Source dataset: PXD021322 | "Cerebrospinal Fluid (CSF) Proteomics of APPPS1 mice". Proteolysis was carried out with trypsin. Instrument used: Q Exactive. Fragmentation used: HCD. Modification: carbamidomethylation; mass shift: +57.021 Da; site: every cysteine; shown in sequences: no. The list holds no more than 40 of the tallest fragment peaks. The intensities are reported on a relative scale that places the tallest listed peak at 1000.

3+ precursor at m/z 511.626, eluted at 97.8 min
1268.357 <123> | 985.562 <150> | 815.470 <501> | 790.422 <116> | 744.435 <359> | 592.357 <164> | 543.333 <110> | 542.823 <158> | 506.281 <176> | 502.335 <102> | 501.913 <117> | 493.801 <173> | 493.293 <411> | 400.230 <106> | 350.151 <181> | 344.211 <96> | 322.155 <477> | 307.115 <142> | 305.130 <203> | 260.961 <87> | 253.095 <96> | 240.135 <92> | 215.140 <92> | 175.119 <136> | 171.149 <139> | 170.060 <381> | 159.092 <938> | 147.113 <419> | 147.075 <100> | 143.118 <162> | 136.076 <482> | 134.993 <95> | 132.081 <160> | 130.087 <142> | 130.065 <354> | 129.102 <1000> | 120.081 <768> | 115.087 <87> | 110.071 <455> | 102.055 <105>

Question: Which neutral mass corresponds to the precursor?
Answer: 1531.856 Da = 3 × (m/z − 1.00728).

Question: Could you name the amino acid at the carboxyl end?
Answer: K = lysine.

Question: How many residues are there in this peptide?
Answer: Number of residues: 14.

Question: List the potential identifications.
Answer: WYVVGLAGNAVQKK - confident

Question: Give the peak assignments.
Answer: y1 at 147.113, y4 at 502.335, y6++ at 344.211, y7 at 744.435, y8 at 815.470, y10++ at 493.293, y11++ at 542.823, y12++ at 592.357, b2 at 350.151, y1-H2O at 129.102, y1-NH3 at 130.087, a2 at 322.155, immonium Y at 136.076, immonium W at 159.092

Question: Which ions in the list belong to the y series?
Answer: y1, y4, y6, y7, y8, y10, y11 and y12.

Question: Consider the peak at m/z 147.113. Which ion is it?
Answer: What appears at m/z 147.113 is y1, namely the last residue (K), charge 1+.

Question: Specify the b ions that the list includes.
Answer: b2.